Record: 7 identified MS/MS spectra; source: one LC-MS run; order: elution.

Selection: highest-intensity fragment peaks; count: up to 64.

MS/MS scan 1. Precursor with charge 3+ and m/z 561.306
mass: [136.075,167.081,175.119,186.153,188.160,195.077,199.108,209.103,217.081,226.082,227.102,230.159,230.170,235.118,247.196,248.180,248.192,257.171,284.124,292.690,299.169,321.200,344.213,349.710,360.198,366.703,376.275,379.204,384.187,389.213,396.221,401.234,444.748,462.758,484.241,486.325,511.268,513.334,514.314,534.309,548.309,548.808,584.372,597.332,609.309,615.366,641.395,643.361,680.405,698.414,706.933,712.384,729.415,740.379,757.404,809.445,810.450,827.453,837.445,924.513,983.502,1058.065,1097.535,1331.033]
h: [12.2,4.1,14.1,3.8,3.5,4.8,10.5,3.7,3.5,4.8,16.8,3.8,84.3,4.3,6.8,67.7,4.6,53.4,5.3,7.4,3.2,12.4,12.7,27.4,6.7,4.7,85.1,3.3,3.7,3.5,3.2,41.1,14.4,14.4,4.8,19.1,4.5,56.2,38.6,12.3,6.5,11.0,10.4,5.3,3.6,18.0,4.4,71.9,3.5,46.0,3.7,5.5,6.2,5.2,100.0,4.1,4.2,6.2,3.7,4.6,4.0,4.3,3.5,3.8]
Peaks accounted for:
PE-CO internal: 199.11
AH internal: 209.10
PE internal: 227.10
whole tag: 230.17
y2^2+: 257.17
PEG internal: 284.12
y3^2+: 292.69
y4^2+: 321.20
b1: 344.21
y5^2+: 349.71
y1: 376.28
b2: 401.23
y7^2+: 462.76
a3: 486.33
y8-NH3^2+: 511.27
y2: 513.33
b3: 514.31
y3: 584.37
a4: 615.37
y4: 641.40
b4: 643.36
y5: 698.41
b5-NH3: 740.38
b5: 757.40
y6-H2O: 809.45
y6-H2O iso1: 810.45
y6: 827.45
y7: 924.51
b7: 983.50
b9: 1097.54
Putative IDs:
1. (tmt)-NGLENPEGGAHK(tmt) selected as M+1 [secure, 99%]

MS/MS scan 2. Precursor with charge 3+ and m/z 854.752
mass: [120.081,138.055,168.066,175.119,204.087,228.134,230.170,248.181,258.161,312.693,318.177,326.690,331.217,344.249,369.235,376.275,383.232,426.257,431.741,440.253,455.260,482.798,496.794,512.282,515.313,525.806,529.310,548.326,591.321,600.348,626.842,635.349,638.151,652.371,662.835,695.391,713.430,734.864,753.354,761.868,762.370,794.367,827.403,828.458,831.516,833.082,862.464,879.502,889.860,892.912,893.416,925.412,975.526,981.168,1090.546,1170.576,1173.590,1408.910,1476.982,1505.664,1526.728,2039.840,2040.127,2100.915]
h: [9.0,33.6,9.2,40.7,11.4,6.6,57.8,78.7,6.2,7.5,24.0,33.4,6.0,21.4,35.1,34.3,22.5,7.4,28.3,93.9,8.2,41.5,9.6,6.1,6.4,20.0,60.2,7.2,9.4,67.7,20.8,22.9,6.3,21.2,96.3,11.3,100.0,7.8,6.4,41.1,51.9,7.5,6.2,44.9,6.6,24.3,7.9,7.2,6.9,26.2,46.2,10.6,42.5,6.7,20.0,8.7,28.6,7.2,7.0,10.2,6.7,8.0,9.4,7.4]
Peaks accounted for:
immonium F: 120.08
y1: 175.12
y4-NH3^2+: 228.13
whole tag: 230.17
b2^2+: 258.16
b3-NH3^2+: 318.18
b3^2+: 326.69
b4^2+: 383.23
b5-NH3^2+: 431.74
b5^2+: 440.25
y4-NH3: 455.26
b6^2+: 496.79
y5-NH3: 512.28
b2: 515.31
y5: 529.31
y6: 600.35
b3-NH3: 635.35
b3: 652.37
b9^2+: 662.84
y7: 713.43
y8: 828.46
p-CH4SO^3+: 833.08
b5: 879.50
y9: 975.53
y10: 1090.55
y11-CH4SO: 1173.59
y14-CH4SO: 1505.66
Putative IDs:
1. (tmt)-REHINLGC(cam)DM(ox)DFDIAGPSIR selected as M+1 [secure, 99%]

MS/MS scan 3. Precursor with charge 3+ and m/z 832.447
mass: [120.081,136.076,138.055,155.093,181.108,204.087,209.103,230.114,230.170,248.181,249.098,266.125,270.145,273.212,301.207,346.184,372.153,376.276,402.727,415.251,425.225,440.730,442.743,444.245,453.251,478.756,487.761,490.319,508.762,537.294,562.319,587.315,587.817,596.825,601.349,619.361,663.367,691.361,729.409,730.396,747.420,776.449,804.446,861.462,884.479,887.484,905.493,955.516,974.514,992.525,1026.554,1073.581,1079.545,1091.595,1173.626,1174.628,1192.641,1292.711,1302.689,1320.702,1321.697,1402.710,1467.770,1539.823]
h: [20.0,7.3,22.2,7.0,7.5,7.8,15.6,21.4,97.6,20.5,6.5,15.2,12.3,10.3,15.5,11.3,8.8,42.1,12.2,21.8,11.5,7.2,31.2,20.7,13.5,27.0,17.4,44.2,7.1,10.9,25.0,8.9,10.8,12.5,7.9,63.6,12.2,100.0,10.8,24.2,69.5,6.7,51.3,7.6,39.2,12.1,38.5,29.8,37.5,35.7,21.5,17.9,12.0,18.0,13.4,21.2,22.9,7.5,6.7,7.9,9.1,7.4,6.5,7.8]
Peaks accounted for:
immonium F: 120.08
AH-CO internal: 181.11
AH internal: 209.10
TQ internal: 230.11
whole tag: 230.17
HQ internal: 266.13
a1: 273.21
b1: 301.21
QEN internal: 372.15
y1: 376.28
b2: 415.25
y5^2+: 442.74
y2: 490.32
b3: 562.32
y8^2+: 587.32
y8^2+ iso1: 587.82
y3-H2O: 601.35
y3: 619.36
a4: 663.37
b4: 691.36
y4-H2O: 729.41
y4-NH3: 730.40
y4: 747.42
a5: 776.45
b5: 804.45
y5: 884.48
b6-H2O: 887.48
b6: 905.49
y6: 955.52
b7-H2O: 974.51
b7: 992.53
y7: 1026.55
b8-H2O: 1073.58
b8: 1091.60
y8: 1173.63
b9-H2O: 1174.63
b9: 1192.64
a10: 1292.71
b10-H2O: 1302.69
b10: 1320.70
b10 iso1: 1321.70
b11: 1467.77
Putative IDs:
1. (tmt)-ANFELTSVTQFAAHQENK(tmt) selected as M+2 [secure, 99%]

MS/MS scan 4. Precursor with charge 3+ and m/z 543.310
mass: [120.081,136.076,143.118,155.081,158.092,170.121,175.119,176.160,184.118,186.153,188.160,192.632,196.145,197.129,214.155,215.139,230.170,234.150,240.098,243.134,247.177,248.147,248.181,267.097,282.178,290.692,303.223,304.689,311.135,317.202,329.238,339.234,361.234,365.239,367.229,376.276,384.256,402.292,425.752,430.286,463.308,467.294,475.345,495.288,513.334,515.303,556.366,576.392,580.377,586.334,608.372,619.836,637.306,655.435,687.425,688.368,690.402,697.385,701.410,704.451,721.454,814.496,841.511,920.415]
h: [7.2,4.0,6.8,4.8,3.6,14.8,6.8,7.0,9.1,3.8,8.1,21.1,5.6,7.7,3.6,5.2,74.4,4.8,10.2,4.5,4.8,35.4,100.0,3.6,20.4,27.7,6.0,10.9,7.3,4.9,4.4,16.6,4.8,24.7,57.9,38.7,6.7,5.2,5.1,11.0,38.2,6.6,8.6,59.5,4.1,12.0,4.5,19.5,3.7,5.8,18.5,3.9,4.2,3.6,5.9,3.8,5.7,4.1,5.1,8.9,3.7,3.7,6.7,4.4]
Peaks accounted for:
y1-NH3: 158.09
y1: 175.12
b1^2+: 184.12
whole tag: 230.17
b2^2+: 248.15
b3^2+: 304.69
a1: 339.23
b4^2+: 361.23
b1: 367.23
b5^2+: 425.75
a2: 467.29
b2: 495.29
a3: 580.38
b3: 608.37
b4: 721.45
Putative IDs:
1. (tmt)-HQLLEREMLAR selected as M+3 [probable, 90%]

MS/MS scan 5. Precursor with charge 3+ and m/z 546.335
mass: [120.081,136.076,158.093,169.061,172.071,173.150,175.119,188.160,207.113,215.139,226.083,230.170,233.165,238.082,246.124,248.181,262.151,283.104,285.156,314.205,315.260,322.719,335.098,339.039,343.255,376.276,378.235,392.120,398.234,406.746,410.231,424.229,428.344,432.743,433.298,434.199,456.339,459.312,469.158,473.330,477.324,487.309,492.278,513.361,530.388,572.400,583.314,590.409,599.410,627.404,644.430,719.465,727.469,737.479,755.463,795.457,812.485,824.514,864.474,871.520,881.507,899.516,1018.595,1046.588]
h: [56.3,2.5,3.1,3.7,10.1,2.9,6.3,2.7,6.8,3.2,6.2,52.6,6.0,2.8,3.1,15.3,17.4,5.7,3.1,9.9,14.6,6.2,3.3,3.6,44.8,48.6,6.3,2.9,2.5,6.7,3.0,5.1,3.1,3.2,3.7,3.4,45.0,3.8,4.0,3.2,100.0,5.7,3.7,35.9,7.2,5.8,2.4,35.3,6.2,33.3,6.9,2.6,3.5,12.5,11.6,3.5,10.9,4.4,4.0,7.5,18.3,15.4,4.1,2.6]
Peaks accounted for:
immonium F: 120.08
GN internal: 172.07
LT internal: 215.14
whole tag: 230.17
LGN internal: 285.16
a1: 315.26
b1: 343.26
y1: 376.28
a2: 428.34
b2: 456.34
y2-H2O: 459.31
y2: 477.32
b3: 513.36
y3-H2O: 572.40
y3: 590.41
a4: 599.41
b4: 627.40
y4-H2O: 719.47
a5: 727.47
y4: 737.48
b5: 755.46
b6-NH3: 795.46
b6: 812.49
y5: 824.51
a7: 871.52
b7-H2O: 881.51
b7: 899.52
a8: 1018.60
b8: 1046.59
Putative IDs:
1. (tmt)-ILGNQGSFLTK(tmt) selected as M+1 [secure, 99%]

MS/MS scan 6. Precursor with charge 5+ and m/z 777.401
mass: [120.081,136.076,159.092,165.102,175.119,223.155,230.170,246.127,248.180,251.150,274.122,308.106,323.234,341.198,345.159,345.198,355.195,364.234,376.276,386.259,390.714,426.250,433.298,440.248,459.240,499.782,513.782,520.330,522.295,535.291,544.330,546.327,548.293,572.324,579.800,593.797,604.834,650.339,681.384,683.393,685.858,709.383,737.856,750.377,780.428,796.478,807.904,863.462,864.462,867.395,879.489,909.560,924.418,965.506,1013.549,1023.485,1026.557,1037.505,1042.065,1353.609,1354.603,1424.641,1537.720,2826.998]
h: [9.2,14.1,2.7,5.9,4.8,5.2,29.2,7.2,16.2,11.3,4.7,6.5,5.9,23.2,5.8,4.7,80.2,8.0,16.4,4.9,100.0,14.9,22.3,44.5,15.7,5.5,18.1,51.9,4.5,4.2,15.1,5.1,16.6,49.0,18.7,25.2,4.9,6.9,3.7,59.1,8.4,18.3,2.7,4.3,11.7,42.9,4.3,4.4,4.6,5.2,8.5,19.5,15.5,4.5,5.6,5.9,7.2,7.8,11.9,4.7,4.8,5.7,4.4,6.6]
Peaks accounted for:
immonium F: 120.08
immonium Y: 136.08
LH-CO internal: 223.16
whole tag: 230.17
C(cam)L-CO internal: 246.13
LH internal: 251.15
C(cam)L internal: 274.12
FC(cam) internal: 308.11
C(cam)LA internal: 345.16
b1: 345.20
b4^2+: 355.20
IHL internal: 364.23
y1: 376.28
b5^2+: 390.71
y2: 433.30
b6^2+: 440.25
b2: 459.24
b7^2+: 513.78
y3: 520.33
a3: 544.33
b3: 572.32
b8^2+: 593.80
b9^2+: 650.34
a4: 681.38
y4: 683.39
b10^2+: 685.86
b4: 709.38
b11^2+: 750.38
y5: 796.48
b6: 879.49
y6: 909.56
y16^2+: 1013.55
b7: 1026.56
y17^2+: 1042.07
Putative IDs:
1. (tmt)-DNLHAVFC(cam)LAEN(deam)SVGPNATRPDDIHLLYSGK(tmt) [probable, 85%]

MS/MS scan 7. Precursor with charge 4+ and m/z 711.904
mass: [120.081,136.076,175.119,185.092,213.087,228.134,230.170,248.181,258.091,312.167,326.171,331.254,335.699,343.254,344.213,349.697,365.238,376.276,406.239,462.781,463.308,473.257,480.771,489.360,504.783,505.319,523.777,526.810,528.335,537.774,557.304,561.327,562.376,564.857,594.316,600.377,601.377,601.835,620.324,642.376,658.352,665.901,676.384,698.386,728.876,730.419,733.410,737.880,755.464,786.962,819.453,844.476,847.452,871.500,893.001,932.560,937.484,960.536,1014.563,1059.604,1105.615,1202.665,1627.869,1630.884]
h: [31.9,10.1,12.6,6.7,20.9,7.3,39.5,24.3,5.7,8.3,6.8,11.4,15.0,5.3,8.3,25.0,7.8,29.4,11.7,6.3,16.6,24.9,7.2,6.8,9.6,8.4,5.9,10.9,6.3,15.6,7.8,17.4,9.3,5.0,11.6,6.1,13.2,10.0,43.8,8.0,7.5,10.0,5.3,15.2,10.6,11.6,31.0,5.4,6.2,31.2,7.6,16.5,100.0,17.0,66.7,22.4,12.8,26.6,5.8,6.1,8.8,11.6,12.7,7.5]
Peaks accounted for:
immonium F: 120.08
PS internal: 185.09
PD internal: 213.09
LN internal: 228.13
whole tag: 230.17
PDI internal: 326.17
b1: 344.21
y1: 376.28
y2: 463.31
b2: 473.26
y3: 562.38
y9^2+: 601.38
b3: 620.32
y10^2+: 665.90
y11^2+: 730.42
b4: 733.41
y12^2+: 786.96
a5: 819.45
y13^2+: 844.48
b5: 847.45
y14^2+: 893.00
y7: 932.56
b6: 960.54
b7: 1059.60
Putative IDs:
1. (tmt)-NEFLNLVPDIEEIRPSSVVSK(tmt) selected as M+1 [secure, 99%]

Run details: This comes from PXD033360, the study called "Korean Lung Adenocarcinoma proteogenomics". This one is from Homo sapiens. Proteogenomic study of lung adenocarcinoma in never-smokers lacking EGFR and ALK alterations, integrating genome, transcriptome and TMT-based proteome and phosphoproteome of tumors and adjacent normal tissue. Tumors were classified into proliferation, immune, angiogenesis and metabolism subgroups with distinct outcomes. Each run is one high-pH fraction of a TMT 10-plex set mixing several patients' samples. The sample: material: lung tissue; clinical group: never-smoker lung adenocarcinoma without EGFR or ALK alteration; extract: tryptic peptides, high-pH reversed-phase fraction, global proteome; fraction: 2. The digest was prepared with trypsin. For these measurements the instrument was Q Exactive and fragmentation was done by HCD.